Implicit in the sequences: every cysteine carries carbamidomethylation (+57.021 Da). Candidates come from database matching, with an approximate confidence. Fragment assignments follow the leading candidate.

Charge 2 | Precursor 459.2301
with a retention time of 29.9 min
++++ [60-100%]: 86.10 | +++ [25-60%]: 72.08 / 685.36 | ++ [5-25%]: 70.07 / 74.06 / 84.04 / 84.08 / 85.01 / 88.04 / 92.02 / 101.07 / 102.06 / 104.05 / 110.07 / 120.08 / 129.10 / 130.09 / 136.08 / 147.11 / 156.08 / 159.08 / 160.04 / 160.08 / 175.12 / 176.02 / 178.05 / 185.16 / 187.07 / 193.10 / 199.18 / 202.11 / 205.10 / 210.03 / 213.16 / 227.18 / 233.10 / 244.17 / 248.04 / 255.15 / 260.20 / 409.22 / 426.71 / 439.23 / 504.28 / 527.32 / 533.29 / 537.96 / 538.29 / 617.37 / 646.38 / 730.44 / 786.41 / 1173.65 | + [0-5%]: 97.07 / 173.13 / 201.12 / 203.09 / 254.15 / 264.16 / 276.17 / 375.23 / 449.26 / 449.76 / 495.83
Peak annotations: y1+ (175.12) | y2+ (276.17) | y3+ (439.23) | y4+ (538.29) | y5+ (685.36) | y6+ (786.41) | b2+ (233.10) | a2+ (205.10) | imm. V (72.08) | imm. T (74.06) | imm. M (104.05) | imm. F (120.08) | imm. Y (136.08)
Match: MTFVYTR [0.99]
Modified residues: none
Chemical formula: C42H64N10O11S
Calculated mass: 916.4477 Da
Error: -2.2 ppm
Share of listed intensity explained: 30%
Cleavages seen: 6 of 6
Residues the ladder does not order: none

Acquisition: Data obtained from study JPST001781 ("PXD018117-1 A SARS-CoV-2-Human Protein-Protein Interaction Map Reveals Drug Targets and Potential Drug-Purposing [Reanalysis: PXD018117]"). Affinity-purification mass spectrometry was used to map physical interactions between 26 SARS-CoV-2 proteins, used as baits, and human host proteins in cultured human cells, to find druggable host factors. The enzyme used for digestion was trypsin. For these measurements the instrument was Q Exactive Plus.